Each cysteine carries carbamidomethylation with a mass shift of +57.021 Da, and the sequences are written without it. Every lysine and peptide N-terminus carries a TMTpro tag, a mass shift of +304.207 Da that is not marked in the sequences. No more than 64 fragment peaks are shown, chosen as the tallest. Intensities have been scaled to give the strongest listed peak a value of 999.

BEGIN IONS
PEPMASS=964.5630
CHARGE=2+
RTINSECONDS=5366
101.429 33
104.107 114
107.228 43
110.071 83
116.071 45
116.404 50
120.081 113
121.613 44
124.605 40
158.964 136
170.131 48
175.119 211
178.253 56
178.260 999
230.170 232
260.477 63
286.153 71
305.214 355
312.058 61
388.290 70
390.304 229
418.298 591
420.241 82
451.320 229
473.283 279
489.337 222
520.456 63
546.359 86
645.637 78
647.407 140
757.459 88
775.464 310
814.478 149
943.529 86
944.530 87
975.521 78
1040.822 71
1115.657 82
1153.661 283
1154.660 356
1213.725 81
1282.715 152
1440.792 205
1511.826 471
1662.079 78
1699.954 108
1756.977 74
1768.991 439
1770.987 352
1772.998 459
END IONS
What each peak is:
| m/z | ion |
|---|---|
| 175.119 | y1 |
| 286.153 | y2-NH3 |
| 305.214 | tag ion |
| 390.304 | a1 |
| 418.298 | b1 |
| 473.283 | y4 |
| 489.337 | b2 |
| 546.359 | b3 |
| 647.407 | b4 |
| 757.459 | b5-H2O |
| 775.464 | b5 |
| 814.478 | y7 |
| 943.529 | y8 |
| 944.530 | y8 iso1 |
| 1153.661 | y10 |
| 1154.660 | y10 iso1 |
| 1213.725 | b9 |
Peptide candidates:
- LAGTQPLEVLEAVQR	0.99
Mods: only the fixed ones
Chemical formula: C79[13C]7H147N21[15N]2O26
Theoretical neutral mass: 1927.1063 Da
Explained intensity: 41%
Bonds covered: 10 of 14
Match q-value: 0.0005
Protein: Ubiquitin-like modifier-activating enzyme 1 (Uba1, Q02053)
Protein positions: 679-693
Taxon: Mus musculus
Measured neutral mass: 1927.111 Da
Residues the ladder does not order: P6-L7, L10-E11, A12-Q14

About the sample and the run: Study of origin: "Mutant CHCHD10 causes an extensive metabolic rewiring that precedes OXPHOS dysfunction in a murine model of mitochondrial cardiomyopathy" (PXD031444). Sample origin: Mus musculus. Conditions of this sample: material: heart. Digestion protease: trypsin. Tandem mass spectra were obtained on Orbitrap Fusion Lumos by means of HCD fragmentation.